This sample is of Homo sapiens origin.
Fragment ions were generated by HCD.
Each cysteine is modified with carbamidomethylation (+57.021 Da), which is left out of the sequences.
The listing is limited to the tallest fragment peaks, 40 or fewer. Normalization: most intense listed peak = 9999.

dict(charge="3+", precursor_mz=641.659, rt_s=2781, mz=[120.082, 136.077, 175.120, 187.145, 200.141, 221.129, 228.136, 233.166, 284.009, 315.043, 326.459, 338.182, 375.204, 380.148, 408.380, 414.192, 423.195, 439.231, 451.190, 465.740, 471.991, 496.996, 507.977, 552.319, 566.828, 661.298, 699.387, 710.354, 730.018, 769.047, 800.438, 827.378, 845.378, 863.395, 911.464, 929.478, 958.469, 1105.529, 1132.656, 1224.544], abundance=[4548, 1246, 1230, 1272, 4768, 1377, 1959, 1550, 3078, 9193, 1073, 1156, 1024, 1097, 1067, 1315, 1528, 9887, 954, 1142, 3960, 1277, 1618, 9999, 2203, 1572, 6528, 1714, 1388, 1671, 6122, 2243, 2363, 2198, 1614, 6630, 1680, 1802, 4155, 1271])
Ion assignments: y4 (552.319); y3 (439.231); y7 (929.478); y5 (699.387); y6 (800.438); imm(F) (120.082); b8-H2O (863.395); b10-H2O (1105.529); y7-H2O (911.464); b6-H2O (661.298); imm(Y) (136.077); y1 (175.120); y2 (338.182)
Top candidate: EPESHVTTIETFITYR, 0.90
Modified residues: none | Theoretical neutral mass: 1921.9422 Da | Share of listed intensity explained: 48% | Bonds covered: 7 of 15 | Organism: Homo sapiens | Order taken from the database: E1-I9